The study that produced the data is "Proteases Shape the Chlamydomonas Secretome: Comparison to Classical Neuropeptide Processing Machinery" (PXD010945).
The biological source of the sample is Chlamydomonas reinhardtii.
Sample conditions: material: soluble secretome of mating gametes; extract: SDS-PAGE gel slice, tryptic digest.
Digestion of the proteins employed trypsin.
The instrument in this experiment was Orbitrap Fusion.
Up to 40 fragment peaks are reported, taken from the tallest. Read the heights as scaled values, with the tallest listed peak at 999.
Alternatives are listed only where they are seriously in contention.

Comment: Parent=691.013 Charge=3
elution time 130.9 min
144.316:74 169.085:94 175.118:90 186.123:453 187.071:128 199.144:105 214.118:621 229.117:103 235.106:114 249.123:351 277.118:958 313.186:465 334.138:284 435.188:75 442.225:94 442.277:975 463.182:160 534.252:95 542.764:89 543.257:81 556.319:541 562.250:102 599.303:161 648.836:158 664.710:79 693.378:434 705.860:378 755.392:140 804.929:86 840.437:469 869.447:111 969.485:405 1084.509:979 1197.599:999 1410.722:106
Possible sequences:
  ADFEVVNVLDEFHNPGLR (confidence 99%)
Modifications: none; Elemental formula: C93H139N25O29; Backbone bonds with an ion: 13 of 17; Observed mass: 2070.017 Da
Fragment assignments: 1197.599 is y10; 1084.509 is y9; 442.277 is y4; 277.118 is int FE; 214.118 is int VN; 556.319 is y5; 313.186 is int VVN; 186.123 is int VN-CO; 693.378 is y6; 969.485 is y8; 705.860 is y12^2; 249.123 is int FE-CO; 334.138 is b3; 599.303 is y10^2; 463.182 is b4; 648.836 is y11^2; 755.392 is y13^2; 187.071 is b2; 869.447 is y15^2; 1410.722 is y12; 199.144 is int VV; 229.117 is int EV; 562.250 is b5; 534.252 is y9-NH3^2; 442.225 is int EVVN; 175.118 is y1; 542.764 is y9^2; 804.929 is y14^2; 435.188 is a4